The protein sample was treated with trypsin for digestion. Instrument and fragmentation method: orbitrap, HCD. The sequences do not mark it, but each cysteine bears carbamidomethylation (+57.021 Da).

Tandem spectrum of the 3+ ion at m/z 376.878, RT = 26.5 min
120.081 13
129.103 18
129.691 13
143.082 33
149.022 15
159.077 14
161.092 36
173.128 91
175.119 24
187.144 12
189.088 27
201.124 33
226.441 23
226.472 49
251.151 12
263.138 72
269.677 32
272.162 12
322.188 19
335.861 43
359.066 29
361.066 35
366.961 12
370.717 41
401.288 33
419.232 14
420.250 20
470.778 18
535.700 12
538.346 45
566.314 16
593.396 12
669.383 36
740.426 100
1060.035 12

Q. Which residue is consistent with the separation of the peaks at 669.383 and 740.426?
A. Observed difference: 71.043. Matching residue: alanine (A). Residue mass: 71.037.

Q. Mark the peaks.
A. y1 (175.119), y3 (401.288), y4 (538.346), y4^2+ (269.677), y5 (669.383), y6 (740.426), y6^2+ (370.717), y7^2+ (420.250), y8^2+ (470.778), b2 (189.088), a2 (161.092), internal TV-CO (173.128), internal TV (201.124), internal HL (251.151), internal TVA (272.162)

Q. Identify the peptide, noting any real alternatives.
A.
* STTVAMHLLR - firm, 99%

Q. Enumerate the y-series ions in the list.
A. y1, y3, y4, y5, y6, y7 and y8.

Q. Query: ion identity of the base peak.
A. m/z 740.426 is identified as y6, representing the last 6 residues (AMHLLR), charge 1+.

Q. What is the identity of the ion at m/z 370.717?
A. m/z 370.717 represents y6^2+, namely the last 6 residues (AMHLLR), charge 2+.